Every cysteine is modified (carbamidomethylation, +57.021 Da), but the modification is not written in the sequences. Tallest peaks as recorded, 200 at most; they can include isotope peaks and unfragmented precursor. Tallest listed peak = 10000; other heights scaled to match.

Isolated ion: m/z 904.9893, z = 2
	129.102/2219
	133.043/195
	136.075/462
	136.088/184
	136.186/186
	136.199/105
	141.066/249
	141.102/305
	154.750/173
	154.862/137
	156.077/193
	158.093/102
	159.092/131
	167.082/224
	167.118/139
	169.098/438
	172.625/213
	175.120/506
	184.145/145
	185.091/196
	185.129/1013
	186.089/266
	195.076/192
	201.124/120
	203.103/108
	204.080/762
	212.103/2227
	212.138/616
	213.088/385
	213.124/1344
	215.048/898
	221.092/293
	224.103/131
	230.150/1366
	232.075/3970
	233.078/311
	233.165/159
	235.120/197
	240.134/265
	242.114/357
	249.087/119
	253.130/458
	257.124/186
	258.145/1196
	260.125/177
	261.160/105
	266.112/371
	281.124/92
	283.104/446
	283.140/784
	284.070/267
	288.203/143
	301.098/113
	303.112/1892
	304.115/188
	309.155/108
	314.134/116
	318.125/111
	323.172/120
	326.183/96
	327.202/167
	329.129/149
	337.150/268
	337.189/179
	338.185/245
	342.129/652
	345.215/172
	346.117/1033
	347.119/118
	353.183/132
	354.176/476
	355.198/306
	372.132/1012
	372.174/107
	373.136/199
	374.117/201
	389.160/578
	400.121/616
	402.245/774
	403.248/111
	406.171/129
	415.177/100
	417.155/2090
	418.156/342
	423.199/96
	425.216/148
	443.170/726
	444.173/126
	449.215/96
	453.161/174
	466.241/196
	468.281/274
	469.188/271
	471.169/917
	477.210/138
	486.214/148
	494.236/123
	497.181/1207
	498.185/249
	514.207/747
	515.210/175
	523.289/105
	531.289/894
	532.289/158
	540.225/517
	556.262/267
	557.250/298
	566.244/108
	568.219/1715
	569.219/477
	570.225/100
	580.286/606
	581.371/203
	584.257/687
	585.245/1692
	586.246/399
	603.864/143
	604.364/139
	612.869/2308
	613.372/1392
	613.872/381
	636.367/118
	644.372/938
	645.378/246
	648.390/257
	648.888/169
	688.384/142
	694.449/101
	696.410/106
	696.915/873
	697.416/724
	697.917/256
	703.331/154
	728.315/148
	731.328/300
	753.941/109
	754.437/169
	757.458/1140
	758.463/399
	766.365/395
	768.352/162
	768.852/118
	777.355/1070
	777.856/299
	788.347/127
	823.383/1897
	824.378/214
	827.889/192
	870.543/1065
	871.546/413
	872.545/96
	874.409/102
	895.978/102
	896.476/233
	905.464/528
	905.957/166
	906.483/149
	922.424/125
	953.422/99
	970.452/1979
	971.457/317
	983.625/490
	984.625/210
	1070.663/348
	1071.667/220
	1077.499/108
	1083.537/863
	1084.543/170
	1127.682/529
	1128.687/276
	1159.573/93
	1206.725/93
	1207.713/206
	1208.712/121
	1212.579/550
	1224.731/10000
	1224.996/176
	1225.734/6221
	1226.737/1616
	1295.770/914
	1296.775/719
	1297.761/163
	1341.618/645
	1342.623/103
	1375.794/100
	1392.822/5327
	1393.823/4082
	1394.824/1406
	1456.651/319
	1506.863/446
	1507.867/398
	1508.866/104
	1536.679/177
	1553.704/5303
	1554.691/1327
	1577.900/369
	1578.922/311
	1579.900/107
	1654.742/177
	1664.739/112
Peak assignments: y1 +R at 175.120 | y2 +L at 288.203 | y3 +N at 402.245 | y4 +E at 531.289 | y5 +L at 644.372 | y6 +L at 757.458 | y7 +I at 870.543 | y8 +I at 983.625 | y9 +S at 1070.663 | y10 +G at 1127.682 | y11 +P at 1224.731 | y11++ at 612.869 | y12 +A at 1295.770 | y12++ at 648.390 | y13 +P at 1392.822 | y13++ at 696.915 | y14 +N at 1506.863 | y14++ at 753.941 | y15 +A at 1577.900 | b2 +AC at 232.075 | b3 +A at 303.112 | b4 +N at 417.155 | b5 +P at 514.207 | b6 +A at 585.245 | y1-NH3 at 158.093 | y11-H2O at 1206.725 | y11-NH3 at 1207.713 | y11-H2O++ at 603.864 | y13-NH3 at 1375.794 | b5-NH3 at 497.181 | b6-NH3 at 568.219 | a2 at 204.080 | a4 at 389.160 | a5 at 486.214 | a6 at 557.250 | precursor-H2O++ at 895.978 | precursor-NH3++ at 896.476 | int(PA-CO) at 141.102 | int(PA) at 169.098 | int(AN) at 186.089 | int(SI) at 201.124 | int(NP) at 212.103 | int(PGS-H2O) at 224.103 | int(GSI-H2O) at 240.134 | int(PGS) at 242.114 | int(GSI) at 258.145 | int(ANP) at 283.140 | int(PAPG) at 323.172 | int(CAN) at 346.117 | int(ANPA) at 354.176 | int(PGSI) at 355.198 | int(CANP) at 443.170 | int(PGSII) at 468.281 | int(PAPGSI) at 523.289 | immonium C(cam) at 133.043 | b2 M+1 at 233.078 | b3 M+1 at 304.115 | int(CAN) M+1 at 347.119 | y3 M+1 at 403.248 | b4 M+1 at 418.156 | int(CANP) M+1 at 444.173 | b5-NH3 M+1 at 498.185 | b5 M+1 at 515.210 | y4 M+1 at 532.289 | b6-NH3 M+1 at 569.219 | b6-NH3 M+2 at 570.225 | b6 M+1 at 586.246 | y11-H2O++ M+1 at 604.364 | y11++ M+1 at 613.372 | y11++ M+2 at 613.872 | y5 M+1 at 645.378 | y12++ M+1 at 648.888 | y13++ M+1 at 697.416 | y13++ M+2 at 697.917 | y14++ M+1 at 754.437 | y6 M+1 at 758.463 | y7 M+1 at 871.546 | y7 M+2 at 872.545 | y8 M+1 at 984.625 | y9 M+1 at 1071.667 | y10 M+1 at 1128.687 | y11-NH3 M+1 at 1208.712 | y11 M+1 at 1225.734 | y11 M+2 at 1226.737 | y12 M+1 at 1296.775 | y13 M+1 at 1393.823 | y13 M+2 at 1394.824 | y14 M+1 at 1507.867 | y14 M+2 at 1508.866
Top hit: ACANPAPGSIILLENLR
Assignment confidence: 0.99
Explained intensity: 64% | Backbone bonds with an ion: 15 of 16 | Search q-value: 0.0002 | Protein match: Phosphoglycerate kinase (PSYICH_LOCUS6511, A0A9P0CTV7) | Residues: 105-121 | Taxon: Psylliodes chrysocephalus | Measured neutral mass: 1807.964 Da

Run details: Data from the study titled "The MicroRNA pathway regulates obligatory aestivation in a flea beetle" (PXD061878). The biological material was derived from Psylliodes chrysocephalus. Peptides were produced with trypsin as the protease. Peptides were fragmented with HCD and the spectra were recorded on Q Exactive.